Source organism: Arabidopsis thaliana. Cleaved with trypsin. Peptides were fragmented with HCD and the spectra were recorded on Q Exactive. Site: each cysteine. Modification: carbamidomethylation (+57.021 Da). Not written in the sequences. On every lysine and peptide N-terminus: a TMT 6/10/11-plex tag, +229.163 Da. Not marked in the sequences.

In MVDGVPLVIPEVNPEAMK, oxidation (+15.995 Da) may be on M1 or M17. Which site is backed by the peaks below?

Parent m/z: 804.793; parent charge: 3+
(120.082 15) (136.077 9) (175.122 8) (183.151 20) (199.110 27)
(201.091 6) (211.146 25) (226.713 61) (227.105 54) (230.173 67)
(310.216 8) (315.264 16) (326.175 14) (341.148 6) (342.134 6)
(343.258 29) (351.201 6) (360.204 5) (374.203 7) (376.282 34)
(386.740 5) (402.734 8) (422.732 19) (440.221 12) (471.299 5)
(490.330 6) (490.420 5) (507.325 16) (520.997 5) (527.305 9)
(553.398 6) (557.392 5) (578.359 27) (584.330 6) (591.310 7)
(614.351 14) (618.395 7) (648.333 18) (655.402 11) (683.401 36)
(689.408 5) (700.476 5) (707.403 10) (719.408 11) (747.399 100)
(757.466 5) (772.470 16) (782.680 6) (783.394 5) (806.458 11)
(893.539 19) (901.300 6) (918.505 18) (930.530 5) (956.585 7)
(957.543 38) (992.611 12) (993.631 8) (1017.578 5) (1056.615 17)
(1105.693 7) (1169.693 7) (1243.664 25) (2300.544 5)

The modified residue is M1: M(ox)VDGVPLVIPEVNPEAMK. The ion evidence from y3 at 578.359, b5 at 747.399 and b7 at 957.543 matches a modified M1 and not a modification on M17.

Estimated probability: 0.99
Ion assignments: 230.17 (tag ion); 310.22 (int. VPL); 326.18 (int. PEV); 341.15 (int. NPE); 376.28 (y1); 402.73 (y5++); 440.22 (int. PEVN); 507.33 (y2); 527.31 (b3-CH4SO); 578.36 (y3); 584.33 (b4-CH4SO); 591.31 (b3); 648.33 (b4); 683.40 (b5-CH4SO); 707.40 (y4); 719.41 (y11-H2O++); 747.40 (b5); 893.54 (b7-CH4SO); 918.51 (y6); 957.54 (b7); 992.61 (b8-CH4SO); 993.63 (b8-CH4SO iso1); 1017.58 (y7); 1056.62 (b8); 1105.69 (b9-CH4SO); 1169.69 (b9); 1243.66 (y9)